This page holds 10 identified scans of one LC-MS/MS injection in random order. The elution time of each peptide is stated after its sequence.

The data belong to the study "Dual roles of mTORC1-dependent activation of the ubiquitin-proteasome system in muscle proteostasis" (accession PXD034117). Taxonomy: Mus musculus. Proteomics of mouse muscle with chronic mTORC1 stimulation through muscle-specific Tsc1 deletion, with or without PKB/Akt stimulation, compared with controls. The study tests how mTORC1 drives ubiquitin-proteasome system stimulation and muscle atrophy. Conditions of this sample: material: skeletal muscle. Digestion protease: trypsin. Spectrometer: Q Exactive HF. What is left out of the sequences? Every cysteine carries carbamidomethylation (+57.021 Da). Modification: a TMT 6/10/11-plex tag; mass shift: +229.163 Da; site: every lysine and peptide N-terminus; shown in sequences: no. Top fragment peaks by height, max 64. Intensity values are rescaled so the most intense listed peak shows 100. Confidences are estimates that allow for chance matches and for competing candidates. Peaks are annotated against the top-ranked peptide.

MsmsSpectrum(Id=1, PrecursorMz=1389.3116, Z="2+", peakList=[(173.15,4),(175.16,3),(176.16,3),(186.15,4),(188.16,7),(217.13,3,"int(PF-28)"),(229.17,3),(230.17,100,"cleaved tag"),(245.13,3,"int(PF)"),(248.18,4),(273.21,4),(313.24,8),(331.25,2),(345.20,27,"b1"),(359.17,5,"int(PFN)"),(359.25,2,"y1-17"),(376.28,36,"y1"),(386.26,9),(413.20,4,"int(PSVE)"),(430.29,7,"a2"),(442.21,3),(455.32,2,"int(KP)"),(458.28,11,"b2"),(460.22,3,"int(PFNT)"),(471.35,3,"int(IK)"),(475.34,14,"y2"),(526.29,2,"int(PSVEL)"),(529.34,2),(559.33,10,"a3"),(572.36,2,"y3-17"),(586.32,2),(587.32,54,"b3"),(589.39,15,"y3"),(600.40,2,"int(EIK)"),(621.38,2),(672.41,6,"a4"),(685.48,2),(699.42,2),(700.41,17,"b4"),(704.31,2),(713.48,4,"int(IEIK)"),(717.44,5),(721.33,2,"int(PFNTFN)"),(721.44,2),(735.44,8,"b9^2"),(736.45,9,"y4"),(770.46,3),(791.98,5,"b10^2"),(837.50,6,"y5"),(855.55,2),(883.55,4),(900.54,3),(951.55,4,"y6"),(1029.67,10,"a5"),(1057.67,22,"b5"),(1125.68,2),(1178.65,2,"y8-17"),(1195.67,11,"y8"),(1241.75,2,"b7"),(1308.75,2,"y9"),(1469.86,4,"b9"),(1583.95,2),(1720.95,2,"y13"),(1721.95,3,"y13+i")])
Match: DIEIKPSVELPFNTFNVK [secure, 99%]
Eluted at 85.4 min

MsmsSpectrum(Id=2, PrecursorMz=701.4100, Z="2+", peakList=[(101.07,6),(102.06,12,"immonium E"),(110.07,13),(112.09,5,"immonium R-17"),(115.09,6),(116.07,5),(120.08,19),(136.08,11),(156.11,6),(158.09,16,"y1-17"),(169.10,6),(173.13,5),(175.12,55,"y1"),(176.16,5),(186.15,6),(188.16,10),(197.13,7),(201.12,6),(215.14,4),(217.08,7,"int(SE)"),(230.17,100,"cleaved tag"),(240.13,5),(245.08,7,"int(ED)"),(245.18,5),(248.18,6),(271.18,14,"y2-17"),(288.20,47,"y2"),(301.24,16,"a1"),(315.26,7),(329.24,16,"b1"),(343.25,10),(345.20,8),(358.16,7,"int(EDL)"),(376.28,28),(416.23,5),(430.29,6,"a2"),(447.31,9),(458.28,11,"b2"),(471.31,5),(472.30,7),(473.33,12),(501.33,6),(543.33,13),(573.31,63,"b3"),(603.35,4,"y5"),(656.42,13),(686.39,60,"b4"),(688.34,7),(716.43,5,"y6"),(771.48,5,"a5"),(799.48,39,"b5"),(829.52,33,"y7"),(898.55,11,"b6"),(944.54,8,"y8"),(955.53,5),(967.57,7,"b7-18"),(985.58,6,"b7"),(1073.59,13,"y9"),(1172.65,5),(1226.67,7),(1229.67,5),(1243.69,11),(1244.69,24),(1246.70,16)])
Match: VEDLIVSELR [probable, 90%]
Eluted at 76.4 min

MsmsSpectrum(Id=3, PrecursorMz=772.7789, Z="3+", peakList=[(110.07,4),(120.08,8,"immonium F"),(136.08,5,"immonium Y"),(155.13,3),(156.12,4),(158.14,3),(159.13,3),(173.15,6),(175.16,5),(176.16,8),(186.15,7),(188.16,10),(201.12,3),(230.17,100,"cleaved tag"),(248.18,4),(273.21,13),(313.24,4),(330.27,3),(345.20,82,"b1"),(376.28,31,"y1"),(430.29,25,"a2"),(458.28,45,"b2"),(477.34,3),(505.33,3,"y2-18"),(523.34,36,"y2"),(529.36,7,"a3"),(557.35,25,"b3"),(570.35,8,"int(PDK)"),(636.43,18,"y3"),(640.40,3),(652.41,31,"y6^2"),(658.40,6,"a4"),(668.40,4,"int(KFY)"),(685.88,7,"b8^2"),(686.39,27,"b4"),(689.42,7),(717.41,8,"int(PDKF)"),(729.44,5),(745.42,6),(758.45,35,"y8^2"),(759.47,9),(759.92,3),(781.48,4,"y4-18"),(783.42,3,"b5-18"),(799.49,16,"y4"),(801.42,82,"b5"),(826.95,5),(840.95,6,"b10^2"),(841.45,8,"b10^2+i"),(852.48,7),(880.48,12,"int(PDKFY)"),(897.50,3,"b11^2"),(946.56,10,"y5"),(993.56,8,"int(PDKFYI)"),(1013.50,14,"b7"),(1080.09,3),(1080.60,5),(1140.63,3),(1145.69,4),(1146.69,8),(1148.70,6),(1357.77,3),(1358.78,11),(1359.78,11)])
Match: DIVEDPDKFYIFK [secure, 99%]
Eluted at 79.7 min

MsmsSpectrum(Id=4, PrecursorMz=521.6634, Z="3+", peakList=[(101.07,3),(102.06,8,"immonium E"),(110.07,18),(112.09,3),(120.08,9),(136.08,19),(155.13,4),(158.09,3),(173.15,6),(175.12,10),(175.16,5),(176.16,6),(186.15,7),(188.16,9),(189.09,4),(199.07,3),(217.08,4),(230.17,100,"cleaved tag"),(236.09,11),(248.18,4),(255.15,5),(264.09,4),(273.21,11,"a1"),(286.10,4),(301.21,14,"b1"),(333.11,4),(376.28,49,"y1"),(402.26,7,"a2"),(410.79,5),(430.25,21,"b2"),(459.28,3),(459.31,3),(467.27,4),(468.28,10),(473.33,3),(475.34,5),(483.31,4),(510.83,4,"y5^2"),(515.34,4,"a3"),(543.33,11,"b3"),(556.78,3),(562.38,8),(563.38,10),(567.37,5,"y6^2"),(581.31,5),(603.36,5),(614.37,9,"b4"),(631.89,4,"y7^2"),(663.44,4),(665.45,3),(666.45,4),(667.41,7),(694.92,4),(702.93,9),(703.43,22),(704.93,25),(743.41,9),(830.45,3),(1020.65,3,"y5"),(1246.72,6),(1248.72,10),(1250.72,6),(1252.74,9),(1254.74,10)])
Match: AEIASKEK [secure, 99%]
Eluted at 33.5 min

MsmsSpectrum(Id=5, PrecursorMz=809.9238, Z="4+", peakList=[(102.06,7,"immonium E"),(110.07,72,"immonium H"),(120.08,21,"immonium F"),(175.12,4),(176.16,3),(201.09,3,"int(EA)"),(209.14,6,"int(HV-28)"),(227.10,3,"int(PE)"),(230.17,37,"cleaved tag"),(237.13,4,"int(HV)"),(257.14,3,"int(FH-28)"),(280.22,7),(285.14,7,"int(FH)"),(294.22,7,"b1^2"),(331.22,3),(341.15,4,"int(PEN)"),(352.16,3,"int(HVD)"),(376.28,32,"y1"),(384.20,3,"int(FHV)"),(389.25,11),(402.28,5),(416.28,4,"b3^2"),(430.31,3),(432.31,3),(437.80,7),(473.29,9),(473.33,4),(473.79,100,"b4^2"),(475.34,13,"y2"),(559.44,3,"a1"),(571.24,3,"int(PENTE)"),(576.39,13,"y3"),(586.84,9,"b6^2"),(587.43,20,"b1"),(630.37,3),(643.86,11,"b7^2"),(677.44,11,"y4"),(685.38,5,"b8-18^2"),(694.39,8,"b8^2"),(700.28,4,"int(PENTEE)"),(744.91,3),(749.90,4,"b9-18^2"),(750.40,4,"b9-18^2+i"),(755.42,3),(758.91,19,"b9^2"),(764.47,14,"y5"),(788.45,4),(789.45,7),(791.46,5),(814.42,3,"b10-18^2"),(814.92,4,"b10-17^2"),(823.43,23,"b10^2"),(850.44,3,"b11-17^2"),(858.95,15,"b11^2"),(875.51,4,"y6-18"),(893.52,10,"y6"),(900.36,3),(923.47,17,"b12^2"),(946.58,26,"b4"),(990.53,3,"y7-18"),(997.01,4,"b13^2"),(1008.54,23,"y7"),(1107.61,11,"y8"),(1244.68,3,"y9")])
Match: KPFDPENTEEAEFHVDESTTVK [secure, 99%]
Eluted at 55.2 min

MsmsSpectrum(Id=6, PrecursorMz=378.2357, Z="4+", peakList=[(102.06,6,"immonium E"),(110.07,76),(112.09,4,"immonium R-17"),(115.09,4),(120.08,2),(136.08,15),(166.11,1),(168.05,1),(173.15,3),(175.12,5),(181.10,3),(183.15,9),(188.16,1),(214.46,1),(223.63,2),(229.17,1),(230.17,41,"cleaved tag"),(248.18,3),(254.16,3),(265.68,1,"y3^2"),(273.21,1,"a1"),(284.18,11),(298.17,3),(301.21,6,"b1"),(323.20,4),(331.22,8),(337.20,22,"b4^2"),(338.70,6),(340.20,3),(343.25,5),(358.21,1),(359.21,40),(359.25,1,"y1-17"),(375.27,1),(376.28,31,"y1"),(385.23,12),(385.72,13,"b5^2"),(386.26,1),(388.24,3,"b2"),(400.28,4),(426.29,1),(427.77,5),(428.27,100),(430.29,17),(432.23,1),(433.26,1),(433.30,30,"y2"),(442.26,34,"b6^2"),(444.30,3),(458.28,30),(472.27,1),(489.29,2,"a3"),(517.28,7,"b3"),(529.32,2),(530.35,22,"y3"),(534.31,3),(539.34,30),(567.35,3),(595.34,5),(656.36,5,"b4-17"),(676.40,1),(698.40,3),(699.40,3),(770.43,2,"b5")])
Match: ASERPLPPGK [secure, 99%]
Eluted at 24.9 min

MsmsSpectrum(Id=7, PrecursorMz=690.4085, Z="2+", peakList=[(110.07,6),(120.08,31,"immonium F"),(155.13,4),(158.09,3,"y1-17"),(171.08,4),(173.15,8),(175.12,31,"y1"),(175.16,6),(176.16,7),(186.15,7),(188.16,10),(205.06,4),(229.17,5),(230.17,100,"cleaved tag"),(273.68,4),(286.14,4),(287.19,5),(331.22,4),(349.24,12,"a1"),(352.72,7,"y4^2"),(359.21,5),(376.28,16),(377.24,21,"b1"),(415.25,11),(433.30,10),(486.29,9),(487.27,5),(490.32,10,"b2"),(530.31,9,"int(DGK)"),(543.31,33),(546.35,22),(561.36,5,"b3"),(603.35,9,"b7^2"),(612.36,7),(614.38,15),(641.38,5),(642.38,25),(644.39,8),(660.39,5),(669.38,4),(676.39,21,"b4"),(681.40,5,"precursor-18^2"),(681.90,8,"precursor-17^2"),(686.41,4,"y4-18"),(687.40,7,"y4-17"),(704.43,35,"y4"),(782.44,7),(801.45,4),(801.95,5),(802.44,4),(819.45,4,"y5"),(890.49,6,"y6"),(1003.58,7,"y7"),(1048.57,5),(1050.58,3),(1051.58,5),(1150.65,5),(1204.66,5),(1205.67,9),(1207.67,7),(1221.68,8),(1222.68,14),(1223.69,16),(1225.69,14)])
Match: FIADGKDR [probable, 95%]
Eluted at 35.6 min

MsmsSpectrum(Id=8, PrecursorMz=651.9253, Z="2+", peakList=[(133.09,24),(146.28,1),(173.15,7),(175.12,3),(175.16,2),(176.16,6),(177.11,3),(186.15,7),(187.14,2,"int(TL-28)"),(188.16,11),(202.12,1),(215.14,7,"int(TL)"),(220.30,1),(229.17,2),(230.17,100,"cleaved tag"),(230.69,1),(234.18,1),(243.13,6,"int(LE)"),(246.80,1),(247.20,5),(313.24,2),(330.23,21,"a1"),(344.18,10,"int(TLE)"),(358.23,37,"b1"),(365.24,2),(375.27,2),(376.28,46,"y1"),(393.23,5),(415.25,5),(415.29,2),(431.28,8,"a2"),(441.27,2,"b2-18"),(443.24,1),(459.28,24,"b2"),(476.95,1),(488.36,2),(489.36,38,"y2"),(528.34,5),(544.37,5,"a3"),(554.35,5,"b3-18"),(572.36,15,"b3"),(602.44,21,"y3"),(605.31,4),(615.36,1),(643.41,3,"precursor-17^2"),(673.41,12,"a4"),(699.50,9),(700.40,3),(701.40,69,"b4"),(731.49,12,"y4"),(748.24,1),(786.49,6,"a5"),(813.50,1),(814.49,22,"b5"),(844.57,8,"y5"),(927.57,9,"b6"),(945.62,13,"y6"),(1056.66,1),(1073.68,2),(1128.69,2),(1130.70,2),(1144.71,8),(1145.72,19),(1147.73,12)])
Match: QTLEILK [secure, 98%]
Eluted at 59.4 min

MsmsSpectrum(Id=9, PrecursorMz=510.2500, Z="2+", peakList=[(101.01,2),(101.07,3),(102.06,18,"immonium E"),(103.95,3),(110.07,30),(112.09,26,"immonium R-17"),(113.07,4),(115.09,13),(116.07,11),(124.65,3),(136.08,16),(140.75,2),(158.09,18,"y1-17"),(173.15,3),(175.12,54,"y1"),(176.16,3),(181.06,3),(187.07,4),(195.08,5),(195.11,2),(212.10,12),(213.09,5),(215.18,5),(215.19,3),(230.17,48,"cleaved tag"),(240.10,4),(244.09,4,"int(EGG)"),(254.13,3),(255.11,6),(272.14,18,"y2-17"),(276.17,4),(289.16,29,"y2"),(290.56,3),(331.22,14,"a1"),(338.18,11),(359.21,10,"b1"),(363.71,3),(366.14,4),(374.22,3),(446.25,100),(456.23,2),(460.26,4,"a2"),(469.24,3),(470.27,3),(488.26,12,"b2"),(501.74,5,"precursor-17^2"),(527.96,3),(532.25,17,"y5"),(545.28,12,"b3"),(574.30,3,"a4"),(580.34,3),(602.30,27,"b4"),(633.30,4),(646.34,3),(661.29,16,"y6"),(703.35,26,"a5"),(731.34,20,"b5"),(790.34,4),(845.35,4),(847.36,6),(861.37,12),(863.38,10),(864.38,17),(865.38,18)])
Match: EEGGENR [probable, 90%]
Eluted at 10.7 min

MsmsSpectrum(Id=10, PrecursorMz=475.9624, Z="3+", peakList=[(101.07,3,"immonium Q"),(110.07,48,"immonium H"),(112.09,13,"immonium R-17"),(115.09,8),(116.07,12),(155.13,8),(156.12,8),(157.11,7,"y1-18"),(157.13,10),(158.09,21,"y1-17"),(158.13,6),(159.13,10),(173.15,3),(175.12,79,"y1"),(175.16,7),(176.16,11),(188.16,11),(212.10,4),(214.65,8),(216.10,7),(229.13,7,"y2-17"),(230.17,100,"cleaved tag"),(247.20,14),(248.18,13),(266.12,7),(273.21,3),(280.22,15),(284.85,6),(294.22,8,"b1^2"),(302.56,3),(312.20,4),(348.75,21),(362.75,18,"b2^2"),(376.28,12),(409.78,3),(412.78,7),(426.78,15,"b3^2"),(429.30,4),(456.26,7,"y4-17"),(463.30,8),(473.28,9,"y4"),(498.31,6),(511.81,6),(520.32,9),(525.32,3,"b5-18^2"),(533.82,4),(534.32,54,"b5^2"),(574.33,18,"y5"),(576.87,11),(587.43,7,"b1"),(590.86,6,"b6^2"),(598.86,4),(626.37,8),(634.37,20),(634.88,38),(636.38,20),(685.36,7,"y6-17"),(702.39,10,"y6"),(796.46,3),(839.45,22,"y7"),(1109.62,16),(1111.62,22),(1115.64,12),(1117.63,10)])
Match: KHQTNLAR [secure, 99%]
Eluted at 18.3 min